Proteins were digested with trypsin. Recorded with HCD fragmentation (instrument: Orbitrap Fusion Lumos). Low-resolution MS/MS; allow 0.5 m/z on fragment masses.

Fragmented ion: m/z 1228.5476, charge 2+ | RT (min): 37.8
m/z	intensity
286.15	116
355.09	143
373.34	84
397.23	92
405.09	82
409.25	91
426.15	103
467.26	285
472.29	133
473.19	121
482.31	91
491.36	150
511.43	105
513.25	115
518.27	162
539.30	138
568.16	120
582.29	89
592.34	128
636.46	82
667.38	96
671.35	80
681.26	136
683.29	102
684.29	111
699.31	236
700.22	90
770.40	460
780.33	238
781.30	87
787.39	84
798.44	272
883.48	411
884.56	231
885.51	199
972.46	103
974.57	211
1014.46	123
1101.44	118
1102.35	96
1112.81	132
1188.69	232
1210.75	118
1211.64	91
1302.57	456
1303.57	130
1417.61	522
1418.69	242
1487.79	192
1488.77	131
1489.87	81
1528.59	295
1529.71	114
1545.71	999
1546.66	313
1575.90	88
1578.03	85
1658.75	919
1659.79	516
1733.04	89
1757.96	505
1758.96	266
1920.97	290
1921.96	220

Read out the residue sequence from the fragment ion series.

The 2+ precursor ion, m/z 1228.5476, has neutral mass 2455.081 Da.

y series | from C-terminus | start H2O + H+ (19.018):
y? 467.26: +448.24 = a gap that this step does not resolve
y? 582.29: +115.03 = D
y? 683.29: +101.00 = T
y? 770.40: +87.11 = S
y? 883.48: +113.08 = L/I
y? 1014.46: +130.98 = M
y? 1101.44: +86.98 = S
y? 1188.69: +87.25 = S
y? 1302.57: +113.88 = N
y? 1417.61: +115.04 = D
y? 1545.71: +128.10 = K/Q
y? 1658.75: +113.04 = L/I
y? 1757.96: +99.21 = V
y? 1920.97: +163.01 = Y
From the final y ion to the whole peptide (MH+): 535.12 = a gap that this step does not resolve

b ladder, starting at 1.007 for a proton, read from the N-terminus:
b? 286.15: +285.14 = possibly E + R, or V + W
b? 373.34: +87.19 = S
b? 699.31: +325.97 = maybe Y + Y
b? 798.44: +99.13 = V

Between the cleavages of b 373.34 and y 1920.97, by the precursor mass: 162.79 = Y

From these steps alone: <gap 285.14>SYYVL(K/Q)DNSSMLSTD<gap 448.24>. Each L may be isoleucine.

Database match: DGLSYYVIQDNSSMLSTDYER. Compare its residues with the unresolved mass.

285.14 = DGL (calculated 285.132)
448.24 = YER (calculated 448.207)
The whole peptide comes to 2455.085 Da, against 2455.081 measured.

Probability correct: 0.99
Interpreted peaks:
  286.15 b3+
  373.34 b4+
  467.26 y3+
  518.27 b5-H2O+
  582.29 y4+
  671.35 a6+
  681.26 b6-H2O+
  683.29 y5+
  699.31 b6+
  700.22 b6+ iso1
  770.40 y6+
  780.33 b7-H2O+
  781.30 b7-H2O+ iso1
  798.44 b7+
  883.48 y7+
  884.56 y7+ iso1
  1014.46 y8+
  1101.44 y9+
  1102.35 y9+ iso1
  1188.69 y10+
  1302.57 y11+
  1303.57 y11+ iso1
  1417.61 y12+
  1418.69 y12+ iso1
  1545.71 y13+
  1546.66 y13+ iso1
  1658.75 y14+
  1659.79 y14+ iso1
  1757.96 y15+
  1758.96 y15+ iso1
  1920.97 y16+
  1921.96 y16+ iso1